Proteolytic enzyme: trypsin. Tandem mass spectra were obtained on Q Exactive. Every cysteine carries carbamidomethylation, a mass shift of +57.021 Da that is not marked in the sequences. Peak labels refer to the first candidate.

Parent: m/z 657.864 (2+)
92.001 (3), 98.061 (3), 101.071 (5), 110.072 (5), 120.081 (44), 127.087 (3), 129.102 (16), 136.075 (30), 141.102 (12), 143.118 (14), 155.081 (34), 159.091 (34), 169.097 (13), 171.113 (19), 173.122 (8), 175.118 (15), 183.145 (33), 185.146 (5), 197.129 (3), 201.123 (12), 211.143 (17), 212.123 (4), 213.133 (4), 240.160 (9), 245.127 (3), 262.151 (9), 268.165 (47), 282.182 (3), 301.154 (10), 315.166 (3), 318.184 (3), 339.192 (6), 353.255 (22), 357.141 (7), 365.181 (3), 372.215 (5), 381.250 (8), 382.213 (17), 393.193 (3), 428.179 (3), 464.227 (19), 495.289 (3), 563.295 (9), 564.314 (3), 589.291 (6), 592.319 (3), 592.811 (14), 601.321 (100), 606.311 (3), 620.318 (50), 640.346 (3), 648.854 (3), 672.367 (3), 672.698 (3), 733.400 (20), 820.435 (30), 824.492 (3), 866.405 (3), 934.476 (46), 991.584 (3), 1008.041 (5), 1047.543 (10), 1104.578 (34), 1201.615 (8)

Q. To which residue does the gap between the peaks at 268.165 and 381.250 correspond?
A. A residue mass of 113.084, that of leucine or isoleucine (L/I), matches the observed gap of 113.085.

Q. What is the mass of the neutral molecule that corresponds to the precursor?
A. Evaluating 2 × (m/z − 1.00728) gives 1313.713 Da.

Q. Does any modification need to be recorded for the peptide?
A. None.

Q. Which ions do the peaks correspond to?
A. [(175.12, "y1 +R"), (262.15, "y2 +S"), (393.19, "y3 +M"), (464.23, "y4 +A"), (563.30, "y5 +V"), (620.32, "y6 +G"), (733.40, "y7 +L"), (820.44, "y8 +S"), (934.48, "y9 +N"), (1047.54, "y10 +L"), (1104.58, "y11 +G"), (1201.62, "y12 +P"), (601.32, "y12 2+"), (211.14, "b2 +LP"), (268.17, "b3 +G"), (381.25, "b4 +L"), (495.29, "b5 +N"), (245.13, "y2-NH3"), (592.32, "y12-H2O 2+"), (592.81, "y12-NH3 2+"), (564.31, "b6-H2O"), (353.26, "a4"), (648.85, "precursor-H2O 2+"), (127.09, "internal-PG-CO"), (143.12, "internal-GL-CO"), (155.08, "internal-PG"), (171.11, "internal-GL"), (201.12, "internal-SL"), (315.17, "internal-LNS")]

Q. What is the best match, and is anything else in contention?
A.
1. LPGLNSLGVAMSR | 0.99